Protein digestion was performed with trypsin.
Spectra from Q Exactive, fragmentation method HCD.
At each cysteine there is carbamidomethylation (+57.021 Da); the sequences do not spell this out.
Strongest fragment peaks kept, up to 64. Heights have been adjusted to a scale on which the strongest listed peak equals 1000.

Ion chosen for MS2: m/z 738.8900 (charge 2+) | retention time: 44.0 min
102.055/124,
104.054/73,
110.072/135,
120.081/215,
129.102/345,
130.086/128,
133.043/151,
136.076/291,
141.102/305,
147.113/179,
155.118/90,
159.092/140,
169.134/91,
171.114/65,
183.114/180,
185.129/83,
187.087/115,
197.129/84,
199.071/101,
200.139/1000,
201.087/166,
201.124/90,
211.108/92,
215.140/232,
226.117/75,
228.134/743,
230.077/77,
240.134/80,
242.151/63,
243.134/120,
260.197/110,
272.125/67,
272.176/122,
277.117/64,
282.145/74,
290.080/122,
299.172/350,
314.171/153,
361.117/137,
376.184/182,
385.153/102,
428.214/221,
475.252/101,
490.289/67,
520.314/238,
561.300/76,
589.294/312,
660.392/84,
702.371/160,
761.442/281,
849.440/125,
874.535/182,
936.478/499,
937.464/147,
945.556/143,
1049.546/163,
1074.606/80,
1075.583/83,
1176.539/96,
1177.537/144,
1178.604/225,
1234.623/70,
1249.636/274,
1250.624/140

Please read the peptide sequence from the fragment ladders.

The uncharged mass of the precursor at m/z 738.8900 (2+) is 1475.765 Da.

y series read C-terminus first; origin at water plus a proton (19.018):
y1 147.113: +128.095 = K
y3 376.184: +229.071 = a gap that could be D + N
y4 475.252: +99.068 = V
y5 589.294: +114.042 = N
y6 702.371: +113.077 = L/I
y7 849.440: +147.069 = F
y8 936.478: +87.038 = S
y10 1178.604: +242.126 = a gap that could be E + L/I, or K + N
y11 1249.636: +71.032 = A
Difference between MH+ and the last y ion: 227.14 = a gap that could be A + R, or L/I + N, or Q + V

b series read N-terminus first; origin at a proton (1.007):
b2 228.134: +227.127 = a gap that could be A + R, or L/I + N, or Q + V
b3 299.172: +71.038 = A
b4 428.214: +129.042 = E

Joining the ladders at b 428.214 and y 936.478: 113.09 = L/I

The steps fix (227.127 Da)AELSFLNV(229.071 Da)K, where a mass stands for residues that they leave open. Mass does not tell L from I, so L stands for either.

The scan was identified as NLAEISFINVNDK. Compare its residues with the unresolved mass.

Gap 227.127 -> NL (227.127)
Gap 229.071 -> ND (229.070)
The whole peptide comes to 1475.762 Da, against 1475.765 measured.

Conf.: 99%
Ion assignments:
102.055: imm(E)
120.081: imm(F)
129.102: y1-H2O
130.086: y1-NH3
147.113: y1
183.114: int IS-H2O
185.129: int LA
200.139: a2
201.087: int AE
201.124: int IS
211.108: b2-NH3
215.140: int EI-CO
228.134: b2
230.077: int ND
243.134: int EI
282.145: b3-NH3
299.172: b3
314.171: int LAE
376.184: y3
428.214: b4
475.252: y4
589.294: y5
702.371: y6
849.440: y7
936.478: y8
1178.604: y10
1249.636: y11